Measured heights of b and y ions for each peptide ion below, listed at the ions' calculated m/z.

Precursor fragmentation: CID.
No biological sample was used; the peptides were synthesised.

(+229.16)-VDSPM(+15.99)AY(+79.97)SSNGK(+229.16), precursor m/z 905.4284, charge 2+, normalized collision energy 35
(444.266 : 100) [b2] (1366.591 : 49) [y10] (531.298 : 33) [b3] (1279.559 : 25) [y9] (721.404 : 16) [y5] (1035.471 : 12) [y7]
(329.239 : 11) [b1] (433.297 : 11) [y2] (846.423 : 11) [b6] (1182.506 : 10) [y8] (628.350 : 8) [b4] (1481.618 : 8) [y11]
(376.276 : 7) [y1] (547.340 : 7) [y3] (775.386 : 7) [b5] (1089.453 : 6) [b7] (634.372 : 5) [y4] (964.434 : 5) [y6]
(1377.560 : 4) [b10] (640.283 : 3) [y9^2+] (683.799 : 3) [y10^2+] (1434.581 : 3) [b11] (741.313 : 2) [y11^2+] (1176.485 : 2) [b8]
(1263.517 : 2) [b9] (591.757 : 1) [y8^2+]

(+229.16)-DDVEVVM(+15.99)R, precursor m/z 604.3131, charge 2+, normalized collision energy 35
(460.224 : 100) [b2] (688.335 : 67) [b4] (748.402 : 67) [y6] (520.291 : 33) [y4]

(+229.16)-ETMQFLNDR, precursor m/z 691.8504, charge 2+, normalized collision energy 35
(1208.582 : 100) [b8] (719.360 : 65) [b4] (866.428 : 64) [b5] (1024.488 : 51) [y8] (979.512 : 44) [b6] (359.213 : 28) [b1]
(591.301 : 25) [b3] (923.440 : 23) [y7] (460.260 : 20) [b2] (664.341 : 19) [y5] (1093.555 : 17) [b7] (792.400 : 15) [y6]
(517.273 : 12) [y4] (404.189 : 6) [y3] (290.146 : 3) [y2] (332.674 : 2) [y5^2+]

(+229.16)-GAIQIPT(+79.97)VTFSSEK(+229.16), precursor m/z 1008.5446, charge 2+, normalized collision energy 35
(990.522 : 100) [b7] (712.456 : 89) [b5] (376.276 : 67) [y1] (599.371 : 63) [b4] (1207.581 : 41) [y8] (927.498 : 39) [y6]
(1304.634 : 29) [y9] (1026.567 : 22) [y7] (471.313 : 19) [b3] (604.294 : 17) [y8^2+] (826.451 : 15) [y5] (358.229 : 10) [b2]
(679.382 : 9) [y4] (865.452 : 9) [y13^2+] (809.508 : 8) [b6] (1089.591 : 8) [b8] (1640.813 : 8) [b13] (592.350 : 7) [y3]
(773.392 : 7) [y11^2+] (505.318 : 6) [y2] (829.934 : 5) [y12^2+] (709.362 : 4) [y10^2+] (1417.718 : 4) [y10] (652.820 : 3) [y9^2+]
(1658.860 : 3) [y12] (287.192 : 2) [b1] (513.787 : 2) [y7^2+] (1337.707 : 2) [b10] (1511.771 : 2) [b12] (1190.638 : 1) [b9]
(1424.739 : 1) [b11] (1545.776 : 1) [y11]

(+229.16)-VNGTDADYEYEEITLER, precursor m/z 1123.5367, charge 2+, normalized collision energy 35
(716.378 : 100) [b5] (902.442 : 92) [b7] (1344.632 : 60) [y10] (1530.696 : 40) [y12] (1052.526 : 26) [y8] (1065.505 : 26) [b8]
(1194.548 : 21) [b9] (760.420 : 20) [y6] (631.377 : 19) [y5] (443.282 : 13) [b2] (1615.696 : 13) [b12] (601.351 : 10) [b4]
(787.415 : 10) [b6] (1486.654 : 10) [b11] (500.303 : 7) [b3] (518.293 : 7) [y4] (1181.568 : 7) [y9] (1357.611 : 7) [b10]
(1459.659 : 7) [y11] (329.239 : 6) [b1] (889.463 : 6) [y7] (1917.835 : 5) [y16] (1728.780 : 4) [b13] (417.246 : 3) [y3]
(959.421 : 3) [y16^2+] (765.852 : 2) [y12^2+] (823.365 : 2) [y13^2+] (1645.723 : 2) [y13] (1803.792 : 2) [y15] (730.333 : 1) [y11^2+]

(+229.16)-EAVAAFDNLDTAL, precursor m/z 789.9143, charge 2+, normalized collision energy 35
(818.461 : 100) [b6] (671.393 : 92) [b5] (529.318 : 67) [b3] (761.368 : 50) [y7] (600.355 : 42) [b4] (1050.510 : 42) [y10]
(1160.615 : 42) [b9] (908.436 : 33) [y8] (933.488 : 25) [b7] (979.473 : 25) [y9] (1047.531 : 25) [b8] (1275.642 : 17) [b10]
(419.214 : 8) [y4] (430.250 : 8) [b2]

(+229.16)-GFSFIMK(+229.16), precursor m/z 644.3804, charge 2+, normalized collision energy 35
(376.276 : 100) [y1] (507.316 : 91) [y2] (781.445 : 68) [b5] (668.361 : 57) [b4] (620.400 : 54) [y3] (854.501 : 48) [y5]
(434.260 : 46) [b2] (521.292 : 43) [b3] (912.485 : 40) [b6] (767.469 : 30) [y4] (287.192 : 26) [b1] (1001.569 : 19) [y6]
(501.288 : 2) [y6^2+]

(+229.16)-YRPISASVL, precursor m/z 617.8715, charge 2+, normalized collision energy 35
(552.324 : 100) [b8^2+] (502.790 : 77) [b7^2+] (1004.573 : 19) [b7] (459.274 : 8) [b6^2+] (549.335 : 6) [b2] (917.541 : 5) [b6]
(1103.641 : 4) [b8] (231.170 : 3) [y2] (380.239 : 3) [b4^2+] (393.234 : 3) [b1] (423.755 : 3) [b5^2+] (476.271 : 3) [y5]
(589.356 : 2) [y6] (686.408 : 2) [y7] (759.471 : 2) [b4] (842.509 : 2) [y8] (846.503 : 2) [b5]

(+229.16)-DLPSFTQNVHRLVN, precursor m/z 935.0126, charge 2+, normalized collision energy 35
(868.986 : 100) [b13^2+] (345.213 : 65) [y3] (819.452 : 44) [b12^2+] (762.918 : 40) [y13^2+] (458.281 : 35) [b2] (1411.744 : 33) [y12]
(890.482 : 30) [b6] (1524.812 : 27) [b11] (1231.652 : 17) [b9] (789.434 : 12) [b5] (1132.584 : 11) [b8] (1368.711 : 8) [b10]
(638.373 : 7) [y5] (1018.541 : 7) [b7] (1080.591 : 7) [y9] (642.366 : 6) [b4] (851.485 : 6) [y7] (1314.691 : 6) [y11]
(684.859 : 5) [b10^2+] (501.314 : 4) [y4] (706.376 : 4) [y12^2+] (737.442 : 4) [y6] (1227.659 : 4) [y10] (555.334 : 3) [b3]
(979.543 : 3) [y8] (614.333 : 2) [y10^2+] (657.849 : 2) [y11^2+]

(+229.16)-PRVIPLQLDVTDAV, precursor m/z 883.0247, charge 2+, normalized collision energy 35
(788.967 : 100) [b12^2+] (631.395 : 58) [b9^2+] (824.485 : 44) [b13^2+] (695.477 : 20) [b4] (731.453 : 11) [b11^2+] (680.929 : 10) [b10^2+]
(517.340 : 7) [b7^2+] (1033.672 : 6) [b7] (573.882 : 5) [b8^2+] (1070.573 : 4) [y10] (1146.756 : 4) [b8] (1261.783 : 4) [b9]
(1360.851 : 4) [b10] (582.393 : 3) [b3] (719.917 : 3) [y13^2+] (905.613 : 3) [b6] (732.377 : 2) [y7] (860.436 : 2) [y8]
(792.529 : 1) [b5]

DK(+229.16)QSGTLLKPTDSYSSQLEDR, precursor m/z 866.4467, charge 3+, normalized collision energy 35
(601.351 : 100) [b3] (757.425 : 52) [b12^2+] (1398.815 : 39) [b11] (1397.618 : 36) [y12] (834.395 : 30) [y7] (1200.715 : 26) [b9]
(1084.491 : 25) [y9] (1212.111 : 23) [b20^2+] (699.313 : 18) [y12^2+] (846.452 : 18) [b6] (800.941 : 9) [b13^2+] (747.363 : 8) [y6]
(1154.597 : 8) [b19^2+] (1199.517 : 8) [y10] (344.695 : 6) [b4^2+] (473.292 : 5) [b2] (997.458 : 5) [y8] (882.472 : 4) [b14^2+]
(926.968 : 4) [y16^2+] (1033.534 : 4) [b17^2+] (1090.076 : 4) [b18^2+] (1300.565 : 4) [y11] (532.273 : 3) [y4] (649.388 : 3) [b10^2+]
(998.995 : 3) [y18^2+] (290.146 : 2) [y2] (419.188 : 2) [y3] (480.272 : 2) [b7^2+] (650.786 : 2) [y11^2+] (660.331 : 2) [y5]
(745.404 : 2) [b5] (763.360 : 2) [y13^2+] (925.989 : 2) [b15^2+] (969.505 : 2) [b16^2+] (688.383 : 1) [b4] (819.902 : 1) [y14^2+]
(955.479 : 1) [y17^2+] (1063.024 : 1) [y19^2+] (1513.842 : 1) [b12]

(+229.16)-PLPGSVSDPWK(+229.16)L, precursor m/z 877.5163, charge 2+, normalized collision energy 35
(772.492 : 100) [y4] (982.541 : 85) [b8] (609.340 : 28) [y9^2+] (1314.725 : 23) [y10] (811.969 : 21) [b11^2+] (440.307 : 19) [b2]
(657.866 : 8) [y10^2+] (489.360 : 5) [y2] (1217.673 : 5) [y9] (681.413 : 4) [b5] (780.482 : 4) [b6] (974.551 : 4) [y6]
(675.439 : 3) [y3] (1073.619 : 2) [y7] (1160.651 : 2) [y8] (1265.673 : 2) [b10] (1427.810 : 2) [y11] (327.223 : 1) [b1]
(594.381 : 1) [b4] (867.514 : 1) [b7]

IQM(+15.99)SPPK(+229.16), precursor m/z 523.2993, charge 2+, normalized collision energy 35
(570.381 : 100) [y3] (657.413 : 51) [y4] (476.217 : 50) [b4] (804.449 : 48) [y5] (242.150 : 25) [b2] (402.728 : 25) [y5^2+]
(473.328 : 24) [y2] (389.185 : 21) [b3] (466.757 : 11) [y6^2+] (376.276 : 9) [y1] (573.270 : 6) [b5] (670.323 : 2) [b6]
(329.210 : 1) [y4^2+]

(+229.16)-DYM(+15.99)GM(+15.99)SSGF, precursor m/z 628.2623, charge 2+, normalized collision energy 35
(508.260 : 100) [b2] (859.353 : 59) [b5] (1033.417 : 36) [b7] (601.229 : 33) [y6] (946.385 : 31) [b6] (397.172 : 22) [y4]
(1090.438 : 22) [b8] (223.108 : 19) [y2] (655.296 : 16) [b3] (310.140 : 10) [y3] (544.207 : 7) [y5] (712.317 : 7) [b4]
(748.264 : 5) [y7] (345.197 : 3) [b1] (911.327 : 2) [y8]